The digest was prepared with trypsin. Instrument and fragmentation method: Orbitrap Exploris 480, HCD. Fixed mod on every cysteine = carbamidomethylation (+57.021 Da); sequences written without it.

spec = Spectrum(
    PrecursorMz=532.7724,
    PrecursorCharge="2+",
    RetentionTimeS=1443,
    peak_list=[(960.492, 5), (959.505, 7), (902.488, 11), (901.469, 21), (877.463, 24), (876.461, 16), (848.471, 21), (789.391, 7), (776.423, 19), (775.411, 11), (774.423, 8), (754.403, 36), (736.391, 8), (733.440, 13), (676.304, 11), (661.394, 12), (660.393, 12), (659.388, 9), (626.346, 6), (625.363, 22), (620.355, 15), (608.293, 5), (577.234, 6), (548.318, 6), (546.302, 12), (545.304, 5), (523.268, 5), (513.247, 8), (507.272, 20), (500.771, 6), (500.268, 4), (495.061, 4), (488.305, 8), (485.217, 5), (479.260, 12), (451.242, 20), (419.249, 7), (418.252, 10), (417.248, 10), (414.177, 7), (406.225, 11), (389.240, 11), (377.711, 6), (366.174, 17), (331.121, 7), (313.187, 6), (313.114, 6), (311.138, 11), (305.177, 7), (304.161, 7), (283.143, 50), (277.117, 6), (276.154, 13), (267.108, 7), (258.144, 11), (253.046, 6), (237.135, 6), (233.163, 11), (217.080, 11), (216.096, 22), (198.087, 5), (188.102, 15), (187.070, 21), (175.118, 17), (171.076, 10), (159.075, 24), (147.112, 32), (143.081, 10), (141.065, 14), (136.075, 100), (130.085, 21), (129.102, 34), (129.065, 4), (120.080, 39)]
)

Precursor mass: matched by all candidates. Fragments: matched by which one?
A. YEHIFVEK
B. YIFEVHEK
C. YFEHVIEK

Chosen: C (YFEHVIEK). Matched fragment ions of the b and y series: 5 for A, 5 for B and 14 for C.

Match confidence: 0.99
Interpreted peaks: 147.112 is y1, 276.154 is y2, 389.240 is y3, 488.305 is y4, 625.363 is y5, 313.187 is y5 2+, 754.403 is y6, 377.711 is y6 2+, 901.469 is y7, 451.242 is y7 2+, 311.138 is b2, 577.234 is b4, 676.304 is b5, 789.391 is b6, 129.102 is y1-H2O, 130.085 is y1-NH3, 258.144 is y2-H2O, 736.391 is y6-H2O, 283.143 is a2, 237.135 is int. HV, 267.108 is int. EH, 277.117 is int. FE, 366.174 is int. EHV, 414.177 is int. FEH, 479.260 is int. EHVI, 120.080 is immonium F, 136.075 is immonium Y